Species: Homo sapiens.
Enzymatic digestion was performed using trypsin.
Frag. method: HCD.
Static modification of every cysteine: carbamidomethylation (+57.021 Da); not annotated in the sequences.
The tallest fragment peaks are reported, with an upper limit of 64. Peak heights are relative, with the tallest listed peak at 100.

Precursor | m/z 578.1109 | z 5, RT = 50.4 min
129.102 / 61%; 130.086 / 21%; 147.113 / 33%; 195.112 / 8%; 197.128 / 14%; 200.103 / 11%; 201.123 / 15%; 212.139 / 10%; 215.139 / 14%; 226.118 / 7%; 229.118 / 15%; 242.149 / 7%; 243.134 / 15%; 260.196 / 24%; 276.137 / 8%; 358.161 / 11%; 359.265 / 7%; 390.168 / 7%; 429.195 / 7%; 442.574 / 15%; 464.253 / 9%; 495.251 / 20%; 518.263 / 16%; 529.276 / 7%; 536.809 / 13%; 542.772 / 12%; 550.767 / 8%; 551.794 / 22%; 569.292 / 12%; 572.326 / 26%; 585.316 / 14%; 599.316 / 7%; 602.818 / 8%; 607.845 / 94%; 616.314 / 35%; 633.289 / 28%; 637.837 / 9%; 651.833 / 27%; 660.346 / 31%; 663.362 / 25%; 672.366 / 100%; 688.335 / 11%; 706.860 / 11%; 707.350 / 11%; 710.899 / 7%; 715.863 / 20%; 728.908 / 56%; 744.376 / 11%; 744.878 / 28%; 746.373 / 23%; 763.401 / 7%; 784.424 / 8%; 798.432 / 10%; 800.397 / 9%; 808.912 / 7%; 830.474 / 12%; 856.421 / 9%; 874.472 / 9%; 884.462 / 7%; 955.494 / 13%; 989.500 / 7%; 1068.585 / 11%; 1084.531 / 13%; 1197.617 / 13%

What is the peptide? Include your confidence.
KM(ox)EIDLKDLEAQIEAANKARDEVIK, 0.99

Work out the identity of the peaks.
129.102	y1-H2O
130.086	y1-NH3
147.113	y1
200.103	int. AQ
201.123	int. ID-CO
212.139	b2-CH4SO
215.139	int. EI-CO
229.118	int. ID
242.149	int. QI
243.134	int. EI
260.196	y2
276.137	b2
358.161	int. EID
359.265	y3
390.168	int. M(ox)EI
429.195	int. DLEA
495.251	b8²⁺
518.263	b4
536.809	y9²⁺
551.794	b9²⁺
569.292	b5-CH4SO
572.326	y10²⁺
607.845	y11²⁺
616.314	b10²⁺
633.289	b5
651.833	b11²⁺
663.362	y12-H2O²⁺
672.366	y12²⁺
706.860	b12-H2O²⁺
707.350	b12-NH3²⁺
715.863	b12²⁺
728.908	y13²⁺
746.373	b6
763.401	b13-H2O²⁺
784.424	y14-NH3²⁺
830.474	y7
874.472	b7
884.462	y16-NH3²⁺
989.500	b8

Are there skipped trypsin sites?
Missed cleavages: 4; C-terminal to K1, K7, K18 and R20.

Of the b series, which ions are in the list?
b2, b4, b5, b6, b7, b8, b9, b10, b11 and b12.

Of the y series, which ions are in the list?
y1, y2, y3, y7, y9, y10, y11, y12 and y13.